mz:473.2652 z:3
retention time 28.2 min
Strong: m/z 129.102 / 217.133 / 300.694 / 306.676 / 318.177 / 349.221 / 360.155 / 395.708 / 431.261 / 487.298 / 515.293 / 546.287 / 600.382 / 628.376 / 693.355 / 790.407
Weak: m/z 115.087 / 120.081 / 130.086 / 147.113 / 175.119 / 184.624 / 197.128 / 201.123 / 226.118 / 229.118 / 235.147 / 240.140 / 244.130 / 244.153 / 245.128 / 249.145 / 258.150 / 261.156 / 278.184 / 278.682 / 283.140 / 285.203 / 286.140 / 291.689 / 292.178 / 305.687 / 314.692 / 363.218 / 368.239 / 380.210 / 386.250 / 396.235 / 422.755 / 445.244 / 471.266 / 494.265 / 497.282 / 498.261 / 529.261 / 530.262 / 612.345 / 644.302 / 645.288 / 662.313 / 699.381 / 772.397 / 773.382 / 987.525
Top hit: RKTEIPFDLGNK
P(correct): 0.99
Elemental formula: C63H104N18O19 | Mass error: +0.9 ppm | Explained intensity: 71% | Bonds covered: 10 of 11 | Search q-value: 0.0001 | Source protein: Myomesin-3 (MYOM3, Q5VTT5) | Order not shown by the fragments: R1-K2
Ions assigned: [(120.08, "immonium F"), (129.10, "y1-18"), (130.09, "y1-17"), (147.11, "y1"), (184.62, "b3-18^2"), (201.12, "int. DL-28"), (217.13, "int. PF-28"), (229.12, "int. DL"), (244.13, "y2-17"), (245.13, "int. PF"), (249.15, "b4-18^2"), (258.15, "b4^2"), (261.16, "y2"), (285.20, "b2"), (286.14, "int. DLG"), (305.69, "b5-18^2"), (314.69, "b5^2"), (318.18, "y3"), (360.16, "int. PFD"), (363.22, "b6^2"), (368.24, "b3-18"), (386.25, "b3"), (395.71, "y7^2"), (431.26, "y4"), (487.30, "a4"), (494.27, "b8^2"), (497.28, "b4-18"), (498.26, "b4-17"), (515.29, "b4"), (529.26, "y5-17"), (530.26, "int. PFDLG"), (546.29, "y5"), (600.38, "a5"), (628.38, "b5"), (644.30, "int. PFDLGN"), (693.36, "y6"), (772.40, "y7-18"), (773.38, "y7-17"), (790.41, "y7"), (987.53, "b8")]

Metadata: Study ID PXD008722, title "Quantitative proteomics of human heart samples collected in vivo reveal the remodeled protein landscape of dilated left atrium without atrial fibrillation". Organism(s): Homo sapiens. Sample conditions: material: right atrium biopsy; clinical group: mitral valve regurgitation; fraction: 7. For digestion, trypsin was used. Acquired on Q Exactive with HCD.